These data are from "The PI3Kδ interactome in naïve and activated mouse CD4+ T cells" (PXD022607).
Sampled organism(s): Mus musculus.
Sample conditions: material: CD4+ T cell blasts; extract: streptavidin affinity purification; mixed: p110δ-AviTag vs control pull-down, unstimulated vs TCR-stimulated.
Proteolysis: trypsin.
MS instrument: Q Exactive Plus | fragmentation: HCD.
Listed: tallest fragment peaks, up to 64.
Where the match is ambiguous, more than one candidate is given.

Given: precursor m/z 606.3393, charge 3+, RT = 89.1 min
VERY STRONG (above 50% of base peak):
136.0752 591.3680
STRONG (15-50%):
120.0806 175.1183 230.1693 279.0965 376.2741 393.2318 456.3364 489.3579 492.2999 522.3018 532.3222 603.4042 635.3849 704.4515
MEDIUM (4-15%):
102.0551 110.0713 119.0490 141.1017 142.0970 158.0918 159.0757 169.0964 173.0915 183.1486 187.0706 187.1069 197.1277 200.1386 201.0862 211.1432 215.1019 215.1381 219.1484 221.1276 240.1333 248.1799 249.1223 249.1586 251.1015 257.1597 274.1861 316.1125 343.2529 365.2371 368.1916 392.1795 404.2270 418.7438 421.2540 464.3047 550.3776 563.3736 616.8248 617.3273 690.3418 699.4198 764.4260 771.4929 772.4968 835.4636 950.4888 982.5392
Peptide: (+229.16)-YVVLYDAELTFVR
Confidence in the match: 99%
Mods: a TMT 6/10/11-plex tag on the N-terminus | Formula: C84[13C]4H134N17[15N]O23 | Theoretical neutral mass: 1815.9974 Da | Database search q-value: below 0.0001 | From protein: DNA repair endonuclease XPF (Ercc4, Q9QZD4) | Position in protein: 578-590 | Order taken from the database: none
Fragment matches: imm Y = 136.0752 | b3 = 591.3680 | b2 = 492.2999 | b4 = 704.4515 | intact tag = 230.1693 | y1 = 175.1183 | b1 = 393.2318 | y4 = 522.3018 | y5 = 635.3849 | imm F = 120.0806 | internal YD = 279.0965 | y6 = 764.4260 | y7 = 835.4636 | y3 = 421.2540 | y2-NH3 = 257.1597 | b6 = 982.5392 | y8 = 950.4888 | internal DA-CO = 159.0757 | internal DA = 187.0706 | imm E = 102.0551 | y1-NH3 = 158.0918 | a2 = 464.3047 | y2 = 274.1861 | internal AE = 201.0862 | a1 = 365.2371 | internal TF = 249.1223 | internal LT = 215.1381 | internal LYD = 392.1795 | internal LT-H2O = 197.1277 | internal TF-CO = 221.1276 | a3 = 563.3736 | y3-NH3 = 404.2270 | internal YD-CO = 251.1015 | internal DAE = 316.1125 | internal AE-CO = 173.0915